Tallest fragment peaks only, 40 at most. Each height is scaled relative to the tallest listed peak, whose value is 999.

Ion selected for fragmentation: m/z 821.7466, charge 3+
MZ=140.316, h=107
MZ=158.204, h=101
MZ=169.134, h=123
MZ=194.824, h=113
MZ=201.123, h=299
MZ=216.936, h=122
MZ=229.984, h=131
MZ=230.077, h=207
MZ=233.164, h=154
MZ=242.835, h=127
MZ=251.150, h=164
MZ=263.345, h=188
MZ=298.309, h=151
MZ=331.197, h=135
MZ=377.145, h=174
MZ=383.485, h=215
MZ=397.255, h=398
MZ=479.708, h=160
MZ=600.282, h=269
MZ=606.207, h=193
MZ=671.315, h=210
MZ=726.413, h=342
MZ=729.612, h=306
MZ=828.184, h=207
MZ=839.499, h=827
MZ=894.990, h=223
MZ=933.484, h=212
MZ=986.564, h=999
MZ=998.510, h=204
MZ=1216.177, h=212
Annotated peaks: 397.255 = y3 +HLK, 726.413 = y6 +SIE, 839.499 = y7 +L, 986.564 = y8 +F, 600.282 = b5, 671.315 = b6 +A, 201.123 = internal LS, 230.077 = internal ND, 251.150 = internal HL, 377.145 = internal DFN
Candidate peptides:
#1 M[Oxidation]PNQIATLDFNDTFLSIEHLK [0.90]
PTMs: oxidation on M1; Explained intensity: 53%; Cleavages seen: 6 of 20

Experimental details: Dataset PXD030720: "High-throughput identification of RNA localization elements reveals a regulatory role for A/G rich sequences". Sample from Mus musculus. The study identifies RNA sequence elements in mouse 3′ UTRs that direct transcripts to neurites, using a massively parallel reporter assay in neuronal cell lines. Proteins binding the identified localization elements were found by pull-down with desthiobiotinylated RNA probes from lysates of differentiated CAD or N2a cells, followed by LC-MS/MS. Desthiobiotinylated in vitro transcribed RNA probes on streptavidin beads incubated with differentiated CAD or N2a cell lysate; eluates TCA-precipitated, microwave-assisted trypsin digestion; nanoAcquity UPLC with Q Exactive, HCD; MaxQuant label-free. Experimental condition: material: RNA pull-down eluate from differentiated neuronal cell lysate; extract: desthiobiotinylated RNA affinity purification. Digestion enzyme: trypsin. The instrument was Q Exactive HF. These are deconvoluted peaks, so an ion of higher charge, the precursor included, can appear at its 1+ m/z.